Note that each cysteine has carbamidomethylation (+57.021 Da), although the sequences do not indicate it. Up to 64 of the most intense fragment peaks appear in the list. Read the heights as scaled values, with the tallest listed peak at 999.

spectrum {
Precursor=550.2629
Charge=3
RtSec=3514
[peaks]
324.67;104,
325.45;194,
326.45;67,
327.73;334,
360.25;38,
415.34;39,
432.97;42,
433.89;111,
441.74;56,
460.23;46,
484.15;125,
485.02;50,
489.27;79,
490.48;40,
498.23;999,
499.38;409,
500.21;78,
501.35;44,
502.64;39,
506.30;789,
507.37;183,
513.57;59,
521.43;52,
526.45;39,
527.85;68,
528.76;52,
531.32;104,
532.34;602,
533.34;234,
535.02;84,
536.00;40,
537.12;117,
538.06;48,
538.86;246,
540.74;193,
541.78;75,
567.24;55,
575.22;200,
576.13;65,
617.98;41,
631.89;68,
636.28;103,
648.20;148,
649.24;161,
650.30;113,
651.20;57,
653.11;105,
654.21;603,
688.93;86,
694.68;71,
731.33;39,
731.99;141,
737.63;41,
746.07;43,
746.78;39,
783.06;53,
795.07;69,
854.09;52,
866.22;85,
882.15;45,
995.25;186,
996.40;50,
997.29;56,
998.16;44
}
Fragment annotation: [(327.73, "y5++"), (433.89, "b8++"), (498.23, "b9++"), (531.32, "y13+++"), (567.24, "b5"), (636.28, "y5-H2O or a6"), (654.21, "y5"), (866.22, "b8"), (995.25, "b9"), (996.40, "b9 iso1")]
Candidate sequences: {"GVCHIPMAEPFCPK[Label:13C(6)]": "25%"}
Observed mass: 1647.767 Da

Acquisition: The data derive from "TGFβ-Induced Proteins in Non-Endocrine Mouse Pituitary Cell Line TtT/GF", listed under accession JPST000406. The sample was taken from Mus musculus. Enzyme used for proteolysis: trypsin. The data come from LTQ Orbitrap. Expect fragment mass errors of up to 0.5 m/z.